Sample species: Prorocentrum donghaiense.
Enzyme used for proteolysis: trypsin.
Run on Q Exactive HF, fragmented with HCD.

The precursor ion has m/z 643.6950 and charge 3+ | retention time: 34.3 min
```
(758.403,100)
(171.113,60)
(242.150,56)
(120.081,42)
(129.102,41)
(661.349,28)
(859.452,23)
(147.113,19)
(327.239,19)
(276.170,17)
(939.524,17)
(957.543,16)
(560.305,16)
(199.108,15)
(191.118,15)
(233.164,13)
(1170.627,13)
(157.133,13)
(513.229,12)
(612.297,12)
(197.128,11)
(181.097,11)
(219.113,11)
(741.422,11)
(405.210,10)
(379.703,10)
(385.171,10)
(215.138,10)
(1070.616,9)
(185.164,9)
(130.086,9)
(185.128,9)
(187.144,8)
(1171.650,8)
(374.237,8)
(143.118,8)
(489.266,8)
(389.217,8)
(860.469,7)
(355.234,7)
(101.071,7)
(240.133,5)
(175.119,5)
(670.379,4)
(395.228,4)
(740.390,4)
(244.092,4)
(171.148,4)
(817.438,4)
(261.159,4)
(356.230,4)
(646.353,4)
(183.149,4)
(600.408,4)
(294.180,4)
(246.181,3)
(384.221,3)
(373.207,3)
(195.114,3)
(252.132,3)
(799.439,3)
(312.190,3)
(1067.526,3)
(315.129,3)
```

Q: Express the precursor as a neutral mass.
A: The m/z less the proton mass (1.00728), all multiplied by 3, is 1928.063 Da.

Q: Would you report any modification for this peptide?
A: None.

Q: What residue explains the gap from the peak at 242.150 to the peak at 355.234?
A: It works out to 113.084, which fits leucine or isoleucine (L/I) (residue mass 113.084).

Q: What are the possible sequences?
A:
  LGAIFKEPTITPTADQVK - 0.99

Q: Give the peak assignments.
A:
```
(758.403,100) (y7)
(171.113,60) (b2)
(242.150,56) (b3)
(120.081,42) (Imm-F)
(129.102,41) (y1-H2O)
(661.349,28) (y6)
(859.452,23) (y8)
(147.113,19) (y1)
(327.239,19) (a4)
(276.170,17) (internal-FK)
(939.524,17) (b9-H2O)
(957.543,16) (b9)
(560.305,16) (y5)
(199.108,15) (internal-PT)
(191.118,15) (n/a)
(233.164,13) (internal-IF-CO)
(1170.627,13) (y11)
(157.133,13) (internal-AI-CO)
(513.229,12) (internal-PTADQ)
(612.297,12) (internal-PTADQV)
(197.128,11) (internal-TI-H2O)
(181.097,11) (internal-PT-H2O)
(219.113,11) (n/a)
(741.422,11) (b7-H2O)
(405.210,10) (internal-FKE)
(379.703,10) (y7 2+)
(385.171,10) (internal-PTAD)
(215.138,10) (internal-TI)
(1070.616,9) (b10)
(185.164,9) (n/a)
(130.086,9) (y1-NH3)
(185.128,9) (internal-AI)
(187.144,8) (internal-TI-CO)
(1171.650,8) (n/a)
(374.237,8) (y3)
(143.118,8) (a2)
(489.266,8) (y4)
(389.217,8) (internal-GAIF)
(860.469,7) (n/a)
(355.234,7) (b4)
(101.071,7) (Imm-Q)
(240.133,5) (n/a)
(175.119,5) (n/a)
(670.379,4) (n/a)
(395.228,4) (n/a)
(740.390,4) (y7-H2O)
(244.092,4) (internal-DQ)
(171.148,4) (n/a)
(817.438,4) (n/a)
(261.159,4) (internal-IF)
(356.230,4) (y3-H2O)
(646.353,4) (n/a)
(183.149,4) (n/a)
(600.408,4) (n/a)
(294.180,4) (internal-PTI-H2O)
(246.181,3) (y2)
(384.221,3) (n/a)
(373.207,3) (n/a)
(195.114,3) (n/a)
(252.132,3) (n/a)
(799.439,3) (n/a)
(312.190,3) (internal-PTI)
(1067.526,3) (n/a)
(315.129,3) (internal-ADQ)
```